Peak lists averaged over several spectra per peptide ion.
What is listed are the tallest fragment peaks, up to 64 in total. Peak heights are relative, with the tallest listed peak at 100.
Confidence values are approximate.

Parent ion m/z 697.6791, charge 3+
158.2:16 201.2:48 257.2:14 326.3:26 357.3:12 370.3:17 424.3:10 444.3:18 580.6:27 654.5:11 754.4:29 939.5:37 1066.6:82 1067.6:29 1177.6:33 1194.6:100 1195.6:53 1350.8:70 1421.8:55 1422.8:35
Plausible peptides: {"WLAEGIAGVQQNAFYMHR": "tentative, 60%"}
Fragment matches: 1066.6 is y8, 1194.6 is y9, 1350.8 is y11, 1421.8 is y12, 158.2 is y1-NH3, 1177.6 is y9-NH3, 1067.6 is y8 M+1, 1195.6 is y9 M+1, 1422.8 is y12 M+1

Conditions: Sampled organism(s): Zea mays. Fragmentation = HCD. Fragment masses are of low resolution, good to about 0.5 m/z.